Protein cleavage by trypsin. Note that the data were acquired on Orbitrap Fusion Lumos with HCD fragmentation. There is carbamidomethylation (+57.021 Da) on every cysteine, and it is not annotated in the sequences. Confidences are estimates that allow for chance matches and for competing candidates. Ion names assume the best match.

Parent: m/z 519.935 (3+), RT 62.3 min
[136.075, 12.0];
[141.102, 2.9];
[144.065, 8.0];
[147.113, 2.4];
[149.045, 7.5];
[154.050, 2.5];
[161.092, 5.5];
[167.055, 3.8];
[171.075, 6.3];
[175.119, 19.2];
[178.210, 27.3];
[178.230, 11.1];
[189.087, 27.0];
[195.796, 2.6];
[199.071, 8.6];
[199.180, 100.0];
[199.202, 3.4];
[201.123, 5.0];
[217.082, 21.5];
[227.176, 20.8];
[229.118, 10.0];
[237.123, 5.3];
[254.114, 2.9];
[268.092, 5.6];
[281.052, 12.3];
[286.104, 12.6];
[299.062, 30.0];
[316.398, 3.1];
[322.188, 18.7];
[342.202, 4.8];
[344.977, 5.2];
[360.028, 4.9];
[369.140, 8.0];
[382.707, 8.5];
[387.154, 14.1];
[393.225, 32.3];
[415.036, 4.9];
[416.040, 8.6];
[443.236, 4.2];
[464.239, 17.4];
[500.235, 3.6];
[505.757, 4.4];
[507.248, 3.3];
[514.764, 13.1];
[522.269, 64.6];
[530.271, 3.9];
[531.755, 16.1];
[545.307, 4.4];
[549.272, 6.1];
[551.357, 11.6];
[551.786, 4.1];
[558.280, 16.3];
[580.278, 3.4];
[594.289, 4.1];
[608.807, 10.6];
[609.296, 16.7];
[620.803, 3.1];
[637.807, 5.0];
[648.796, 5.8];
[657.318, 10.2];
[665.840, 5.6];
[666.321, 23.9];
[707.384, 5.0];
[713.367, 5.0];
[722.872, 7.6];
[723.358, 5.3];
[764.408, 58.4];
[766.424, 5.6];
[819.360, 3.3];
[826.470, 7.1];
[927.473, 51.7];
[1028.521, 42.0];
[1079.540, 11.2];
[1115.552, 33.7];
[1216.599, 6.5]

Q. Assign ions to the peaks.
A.
ion	m/z
Y immonium	136.075
TS-CO internal	161.092
TS-H2O internal	171.075
y1	175.119
TS internal	189.087
DT-H2O internal	199.071
a2	199.180
LD-CO internal	201.123
DT internal	217.082
b2	227.176
LD internal	229.118
y2	322.188
b3	342.202
y5^2	382.707
y3	393.225
y6^2	464.239
y7-H2O^2	505.757
y7^2	514.764
y4	522.269
y8-H2O^2	549.272
y8^2	558.280
STYK[GG] internal	594.289
y9^2	608.807
y10-H2O^2	657.318
y10^2	666.321
y5	764.408
y6	927.473
y7	1028.521
y8	1115.552
y9	1216.599

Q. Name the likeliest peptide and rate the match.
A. LLDTSTYK[GG]EAFR (prob. 0.99)

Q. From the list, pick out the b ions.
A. b2 and b3.